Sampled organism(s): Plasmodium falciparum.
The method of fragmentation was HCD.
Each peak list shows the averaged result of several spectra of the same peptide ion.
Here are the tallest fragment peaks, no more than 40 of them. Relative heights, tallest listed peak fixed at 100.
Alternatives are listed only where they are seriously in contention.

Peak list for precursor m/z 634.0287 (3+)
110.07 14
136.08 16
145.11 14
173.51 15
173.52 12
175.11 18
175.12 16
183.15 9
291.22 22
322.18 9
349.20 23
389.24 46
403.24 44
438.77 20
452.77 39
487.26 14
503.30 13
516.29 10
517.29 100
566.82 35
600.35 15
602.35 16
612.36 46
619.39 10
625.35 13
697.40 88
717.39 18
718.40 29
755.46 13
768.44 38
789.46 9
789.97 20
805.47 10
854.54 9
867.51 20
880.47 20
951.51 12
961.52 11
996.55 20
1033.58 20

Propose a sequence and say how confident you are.
1. (itraq4)-MK(itraq4)AWVEVAPLNTPR (almost certain)

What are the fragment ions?
517.29: b6^2
697.40: y6
403.24: b4^2
452.77: b5^2
768.44: y7
566.82: b7^2
349.20: y6^2
996.55: y9
1033.58: b6
867.51: y8
602.35: b8^2
175.12: y1
600.35: y5
145.11: intact tag
487.26: y4
805.47: b4
619.39: b3